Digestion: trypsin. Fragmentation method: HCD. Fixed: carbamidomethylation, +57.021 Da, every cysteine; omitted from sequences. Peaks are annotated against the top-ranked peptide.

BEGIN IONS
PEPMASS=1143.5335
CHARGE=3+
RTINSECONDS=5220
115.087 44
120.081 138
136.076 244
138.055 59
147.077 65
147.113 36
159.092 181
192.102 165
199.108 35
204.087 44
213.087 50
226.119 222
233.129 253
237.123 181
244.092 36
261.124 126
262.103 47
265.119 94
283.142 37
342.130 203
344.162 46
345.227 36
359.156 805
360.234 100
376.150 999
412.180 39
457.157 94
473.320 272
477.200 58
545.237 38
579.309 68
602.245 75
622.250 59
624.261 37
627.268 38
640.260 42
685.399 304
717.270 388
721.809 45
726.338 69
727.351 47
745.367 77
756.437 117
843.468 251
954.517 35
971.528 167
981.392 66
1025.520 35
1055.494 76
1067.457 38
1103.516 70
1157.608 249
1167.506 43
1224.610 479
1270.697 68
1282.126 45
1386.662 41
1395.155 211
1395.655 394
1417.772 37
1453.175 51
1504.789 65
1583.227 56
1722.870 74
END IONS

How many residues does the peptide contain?
30 residues in total.

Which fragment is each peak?
mz,ion
147.113,y1 +K
360.234,y3 +GR
473.320,y4 +I
685.399,y6 +PD
756.437,y7 +A
843.468,y8 +S
971.528,y9 +Q
1157.608,y10 +W
579.309,y10++
1270.697,y11 +I
1417.772,y12 +F
1504.789,y13 +S
1722.870,y15 +SM
1224.610,y22++
1282.126,y23++ +D
1395.155,y25++ +PE
1055.494,y28+++ +PYD
265.119,b2 +YT
640.260,b5 +PYD
981.392,b8 +PED
1386.662,y25-NH3++
344.162,b3-H2O
622.250,b5-H2O
237.123,a2
199.108,int TP
213.087,int DP
233.129,int PY-CO
261.124,int PY
283.142,int PGQ
342.130,int DPE
359.156,int QET
376.150,int PYD
412.180,int PGQE
457.157,int DPED
477.200,int TPYD
602.245,int PYDPE
624.261,int PEDPGQ
717.270,int PYDPED
120.081,imm F
136.076,imm Y
159.092,imm W
1395.655,y25++ isotope

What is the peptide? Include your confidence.
YTPYDPEDPGQETNVSMSFIWQSAPDIGRK
Confidence in the match: very strong